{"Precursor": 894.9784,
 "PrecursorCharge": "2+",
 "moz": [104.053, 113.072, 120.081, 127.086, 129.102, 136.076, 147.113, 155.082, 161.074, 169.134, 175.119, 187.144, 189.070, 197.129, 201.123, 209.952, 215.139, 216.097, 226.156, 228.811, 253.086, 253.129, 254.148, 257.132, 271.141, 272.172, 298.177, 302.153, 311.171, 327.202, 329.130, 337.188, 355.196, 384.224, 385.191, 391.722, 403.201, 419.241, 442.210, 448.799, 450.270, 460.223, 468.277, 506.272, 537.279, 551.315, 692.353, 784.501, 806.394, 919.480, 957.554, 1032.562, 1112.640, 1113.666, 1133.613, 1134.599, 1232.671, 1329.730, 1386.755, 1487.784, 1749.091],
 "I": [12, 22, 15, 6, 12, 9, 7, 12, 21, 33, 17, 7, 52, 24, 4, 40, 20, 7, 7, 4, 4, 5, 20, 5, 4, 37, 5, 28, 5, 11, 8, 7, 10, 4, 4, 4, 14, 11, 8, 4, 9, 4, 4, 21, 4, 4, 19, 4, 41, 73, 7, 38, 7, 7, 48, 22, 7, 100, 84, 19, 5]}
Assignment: GMLTGPVTILNWSFPR
Conf.: 99%
Close rivals: nothing close
Modified residues: none; Molecular formula: C83H129N21O21S; Monoisotopic mass: 1787.9393 Da; Error: +1.7 ppm; Explained intensity: 75%; Backbone bonds with an ion: 14 of 15; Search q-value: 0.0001; Neutral mass: 1787.942 Da; Residues the ladder does not order: G1-M2
Interpreted peaks: 175.119 = y1 | 272.172 = y2 | 419.241 = y3 | 506.272 = y4 | 692.353 = y5 | 806.394 = y6 | 919.480 = y7 | 1032.562 = y8 | 1133.613 = y9 | 1232.671 = y10 | 1329.730 = y11 | 1386.755 = y12 | 189.070 = b2 | 302.153 = b3 | 403.201 = b4 | 460.223 = b5 | 385.191 = b4-H2O | 442.210 = b5-H2O | 161.074 = a2 | 127.086 = int. GP-CO | 155.082 = int. GP | 169.134 = int. PV-CO | 187.144 = int. LT-CO | 197.129 = int. PV | 201.123 = int. VT | 215.139 = int. LT | 254.148 = int. GPV | 298.177 = int. PVT | 355.196 = int. TGPV | 104.053 = M immonium | 120.081 = F immonium

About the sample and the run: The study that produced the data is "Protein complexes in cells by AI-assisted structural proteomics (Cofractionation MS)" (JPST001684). The origin of the sample is Bacillus subtilis subsp. subtilis str. 168. Recorded for this sample: strain: 168. The proteins had been digested by trypsin. The instrument used was Q Exactive.